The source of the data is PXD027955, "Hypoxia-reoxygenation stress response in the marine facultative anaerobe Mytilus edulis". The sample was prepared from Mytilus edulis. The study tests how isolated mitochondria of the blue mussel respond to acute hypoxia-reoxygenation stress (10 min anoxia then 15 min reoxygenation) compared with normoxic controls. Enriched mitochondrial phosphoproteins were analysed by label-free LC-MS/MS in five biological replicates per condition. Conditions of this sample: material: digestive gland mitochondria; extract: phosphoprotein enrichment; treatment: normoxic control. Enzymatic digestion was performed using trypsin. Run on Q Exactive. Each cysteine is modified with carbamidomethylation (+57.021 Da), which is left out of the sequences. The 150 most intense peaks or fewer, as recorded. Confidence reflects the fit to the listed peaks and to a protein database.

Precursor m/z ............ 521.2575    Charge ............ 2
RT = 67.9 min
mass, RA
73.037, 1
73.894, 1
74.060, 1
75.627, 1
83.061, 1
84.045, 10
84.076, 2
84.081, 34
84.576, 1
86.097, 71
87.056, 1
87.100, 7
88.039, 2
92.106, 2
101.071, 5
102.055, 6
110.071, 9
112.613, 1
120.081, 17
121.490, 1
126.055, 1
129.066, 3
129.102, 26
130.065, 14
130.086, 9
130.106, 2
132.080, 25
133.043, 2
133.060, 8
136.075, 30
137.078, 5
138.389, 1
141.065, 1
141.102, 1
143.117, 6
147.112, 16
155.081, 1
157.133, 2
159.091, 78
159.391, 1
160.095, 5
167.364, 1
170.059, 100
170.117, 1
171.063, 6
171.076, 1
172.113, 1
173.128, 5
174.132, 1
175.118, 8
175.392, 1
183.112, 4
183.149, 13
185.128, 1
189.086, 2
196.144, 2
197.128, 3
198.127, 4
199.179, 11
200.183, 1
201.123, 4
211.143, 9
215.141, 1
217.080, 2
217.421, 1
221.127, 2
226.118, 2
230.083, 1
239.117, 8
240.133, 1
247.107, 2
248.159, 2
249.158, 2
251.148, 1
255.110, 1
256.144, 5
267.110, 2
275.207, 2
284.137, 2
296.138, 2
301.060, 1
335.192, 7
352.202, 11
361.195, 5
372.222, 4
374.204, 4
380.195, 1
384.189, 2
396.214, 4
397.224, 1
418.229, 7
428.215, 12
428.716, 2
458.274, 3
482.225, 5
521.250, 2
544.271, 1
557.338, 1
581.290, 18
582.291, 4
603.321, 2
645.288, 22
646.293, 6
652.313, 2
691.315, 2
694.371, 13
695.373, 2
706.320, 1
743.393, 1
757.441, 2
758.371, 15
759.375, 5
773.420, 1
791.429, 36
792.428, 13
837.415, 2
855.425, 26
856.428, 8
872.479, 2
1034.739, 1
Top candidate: WPLYM[+15.9949]STK (confidence 99%)
Formula: C49H72N10O13S
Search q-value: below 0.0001
Source protein: Isocitrate dehydrogenase [NADP] (MEDL_67662, A0A8S3VHW6)
Taxon: Mytilus edulis
Fragment ions: 147.112: y1 | 248.159: y2 | 335.192: y3 | 482.225: y4 | 645.288: y5 | 758.371: y6 | 855.425: y7 | 428.215: y7++ | 284.137: b2 | 397.224: b3 | 129.102: y1-H2O | 130.086: y1-NH3 | 418.229: y4-CH4SO | 581.290: y5-CH4SO | 694.371: y6-CH4SO | 791.429: y7-CH4SO | 837.415: y7-H2O | 396.214: y7-CH4SO++ | 256.144: a2 | 374.204: internal-PLY | 74.060: imm T | 84.081: imm K-NH3 | 86.097: imm L/I | 136.075: imm Y | 159.091: imm W | 87.100: imm L/I 13C | 130.106: y1-H2O 13C | 137.078: imm Y 13C | 160.095: imm W 13C | 428.716: y7++ 13C | 582.291: y5-CH4SO 13C | 646.293: y5 13C | 695.373: y6-CH4SO 13C | 759.375: y6 13C | 792.428: y7-CH4SO 13C | 856.428: y7 13C